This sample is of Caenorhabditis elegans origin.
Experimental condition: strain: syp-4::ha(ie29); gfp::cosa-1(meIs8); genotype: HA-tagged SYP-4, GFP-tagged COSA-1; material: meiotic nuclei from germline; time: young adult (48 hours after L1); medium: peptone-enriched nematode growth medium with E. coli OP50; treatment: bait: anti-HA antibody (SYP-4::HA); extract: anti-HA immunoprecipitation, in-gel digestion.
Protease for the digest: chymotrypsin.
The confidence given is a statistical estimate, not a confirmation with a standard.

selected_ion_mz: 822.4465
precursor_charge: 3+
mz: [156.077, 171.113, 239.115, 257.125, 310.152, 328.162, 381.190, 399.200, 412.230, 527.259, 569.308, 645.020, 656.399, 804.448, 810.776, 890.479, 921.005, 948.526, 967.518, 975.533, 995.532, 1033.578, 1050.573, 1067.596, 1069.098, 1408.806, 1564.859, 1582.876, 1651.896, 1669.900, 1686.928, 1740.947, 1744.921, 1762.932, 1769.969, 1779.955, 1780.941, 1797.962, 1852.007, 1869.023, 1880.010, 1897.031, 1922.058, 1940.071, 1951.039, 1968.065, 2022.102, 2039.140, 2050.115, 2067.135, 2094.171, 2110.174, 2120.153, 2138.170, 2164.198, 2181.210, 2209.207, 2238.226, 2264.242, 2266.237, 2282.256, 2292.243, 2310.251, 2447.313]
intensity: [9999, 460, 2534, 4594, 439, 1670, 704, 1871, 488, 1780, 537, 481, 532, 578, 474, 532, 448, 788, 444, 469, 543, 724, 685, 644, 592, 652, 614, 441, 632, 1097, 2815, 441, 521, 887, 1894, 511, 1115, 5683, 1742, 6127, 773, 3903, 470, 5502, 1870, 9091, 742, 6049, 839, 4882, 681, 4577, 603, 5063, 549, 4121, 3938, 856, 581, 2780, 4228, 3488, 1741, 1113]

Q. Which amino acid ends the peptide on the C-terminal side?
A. H, that is, histidine.

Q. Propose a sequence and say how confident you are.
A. APSRDLTVRAKVNSSSQVAVAATH
Estimated probability: 99%
Could also be: none close

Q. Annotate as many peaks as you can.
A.
  156.077 y1+
  1968.065 b19+
  1869.023 a18+
  2039.140 a20+
  1797.962 b17+
  1940.071 a19+
  2138.170 b21+
  2067.135 b20+
  257.125 y2+
  2110.174 a21+
  2282.256 a23+
  2181.210 a22+
  2209.207 b22+
  1897.031 b18+
  2292.243 b23-H2O+
  239.115 y2-H2O+
  1769.969 a17+
  399.200 y4+
  1951.039 b19-NH3+
  527.259 b5+
  2310.251 b23+
  328.162 y3+
  1780.941 b17-NH3+
  1669.900 b16+
  2050.115 b20-NH3+
  1880.010 b18-NH3+
  381.190 y4-H2O+
  1050.573 b10-NH3+
  1408.806 b13+
  1067.596 b10+
  1651.896 b16-H2O+
  1564.859 b15-H2O+
  2120.153 b21-H2O+
  569.308 y6+
  890.479 b17-H2O++
  1779.955 b17-H2O+
  412.230 b4+
  1922.058 y19-NH3+
  975.533 b19-H2O++
  171.113 int. VA
  1582.876 b15+
  310.152 y3-H2O+

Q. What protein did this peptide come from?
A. Probable voltage-dependent anion-selective channel (vdac-1, Q21752), residues 226 to 249.

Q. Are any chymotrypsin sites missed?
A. Missed cleavage count: 1; located after L6.

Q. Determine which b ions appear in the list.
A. b4, b5, b10, b13, b15, b16, b17, b18, b19, b20, b21, b22 and b23.

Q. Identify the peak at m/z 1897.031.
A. That peak, m/z 1897.031, is b18+: the first 18 residues (APSRDLTVRAKVNSSSQV), charge 1+.